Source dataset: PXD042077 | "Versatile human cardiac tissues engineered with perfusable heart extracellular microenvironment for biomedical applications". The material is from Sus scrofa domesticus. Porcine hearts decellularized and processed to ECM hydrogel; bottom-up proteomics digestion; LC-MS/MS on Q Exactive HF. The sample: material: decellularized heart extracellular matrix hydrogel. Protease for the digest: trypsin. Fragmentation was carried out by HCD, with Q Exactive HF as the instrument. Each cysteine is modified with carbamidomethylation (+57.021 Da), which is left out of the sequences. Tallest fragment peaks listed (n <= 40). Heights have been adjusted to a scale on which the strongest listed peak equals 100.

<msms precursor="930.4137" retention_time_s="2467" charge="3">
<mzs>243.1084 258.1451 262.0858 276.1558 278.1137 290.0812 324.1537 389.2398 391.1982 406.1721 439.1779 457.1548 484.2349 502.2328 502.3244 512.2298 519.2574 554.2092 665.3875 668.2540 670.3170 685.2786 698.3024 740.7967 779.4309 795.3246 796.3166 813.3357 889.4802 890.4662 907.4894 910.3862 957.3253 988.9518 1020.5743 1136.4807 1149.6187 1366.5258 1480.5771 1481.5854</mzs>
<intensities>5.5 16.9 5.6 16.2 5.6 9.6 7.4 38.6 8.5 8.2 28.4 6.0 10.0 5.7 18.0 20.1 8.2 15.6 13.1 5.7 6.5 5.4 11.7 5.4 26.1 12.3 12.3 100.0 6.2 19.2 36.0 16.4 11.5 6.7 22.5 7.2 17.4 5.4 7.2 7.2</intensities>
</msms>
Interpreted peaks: internal QN (243.1084) | y2-H2O (258.1451) | b2 (262.0858) | y2 (276.1558) | internal NY (278.1137) | internal CE (290.0812) | internal PPE (324.1537) | y3 (389.2398) | internal NYI (391.1982) | internal QNY (406.1721) | internal PEDD (457.1548) | a4 (484.2349) | y4 (502.3244) | b4 (512.2298) | internal IQNY (519.2574) | internal PPEDD (554.2092) | y5 (665.3875) | a5 (670.3170) | b5 (698.3024) | b13++ (740.7967) | y6 (779.4309) | b6-H2O (795.3246) | b6 (813.3357) | y7-H2O (889.4802) | y7-NH3 (890.4662) | y7 (907.4894) | b7 (910.3862) | y17++ (988.9518) | y8 (1020.5743) | b9 (1136.4807) | y9 (1149.6187) | b13 (1480.5771) | b13 M+1 (1481.5854)
Interpretation: CTLHWDPPEDDGGCEIQNYILEK
Confidence: 99%
PTMs: only the fixed ones | Molecular formula: C120H177N31O42S2 | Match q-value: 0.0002 | Stretches of unproven order: C1-T2, L3-H4, P8-E9, D10-G13, E22-K23